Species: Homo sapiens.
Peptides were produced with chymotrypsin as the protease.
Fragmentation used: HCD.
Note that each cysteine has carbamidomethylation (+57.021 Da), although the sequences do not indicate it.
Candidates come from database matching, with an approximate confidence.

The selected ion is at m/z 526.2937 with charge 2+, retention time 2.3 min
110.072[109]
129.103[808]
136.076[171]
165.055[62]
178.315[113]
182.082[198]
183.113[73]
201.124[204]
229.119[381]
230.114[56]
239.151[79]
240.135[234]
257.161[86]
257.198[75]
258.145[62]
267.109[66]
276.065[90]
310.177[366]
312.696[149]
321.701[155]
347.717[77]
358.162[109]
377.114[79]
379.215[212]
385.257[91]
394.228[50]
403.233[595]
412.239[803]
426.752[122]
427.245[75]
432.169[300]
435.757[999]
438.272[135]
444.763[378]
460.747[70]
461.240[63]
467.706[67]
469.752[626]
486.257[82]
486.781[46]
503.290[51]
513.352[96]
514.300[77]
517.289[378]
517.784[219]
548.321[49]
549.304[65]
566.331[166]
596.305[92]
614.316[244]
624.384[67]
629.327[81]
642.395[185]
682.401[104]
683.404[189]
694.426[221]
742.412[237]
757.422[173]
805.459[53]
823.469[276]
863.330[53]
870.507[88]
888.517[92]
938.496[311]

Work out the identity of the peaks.
182.082  y1 +Y
310.177  y2 +K
438.272  y3 +K
566.331  y4 +Q
694.426  y5 +K
347.717  y5(2+)
823.469  y6 +E
412.239  y6(2+)
938.496  y7 +D
469.752  y7(2+)
229.119  b2 +LD
358.162  b3 +E
486.257  b4 +K
614.316  b5 +Q
742.412  b6 +K
870.507  b7 +K
435.757  b7(2+)
548.321  y4-H2O
549.304  y4-NH3
805.459  y6-H2O
403.233  y6-H2O(2+)
460.747  y7-H2O(2+)
461.240  y7-NH3(2+)
596.305  b5-H2O
426.752  b7-H2O(2+)
427.245  b7-NH3(2+)
201.124  a2
517.289  parent-H2O(2+)
517.784  parent-NH3(2+)
240.135  internal EK-H2O
257.161  internal KQ
257.198  internal KK
258.145  internal EK
385.257  internal KQK
513.352  internal KQKK
514.300  internal EKQK
136.076  imm Y

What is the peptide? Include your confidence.
LDEKQKKY
Conf.: 99%
Other contenders: none close

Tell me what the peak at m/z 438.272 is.
The ion observed at m/z 438.272 is y3. It represents the last 3 residues (KKY), charge 1+.

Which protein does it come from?
Probable serine carboxypeptidase CPVL (CPVL, Q9H3G5), residues 259 to 266.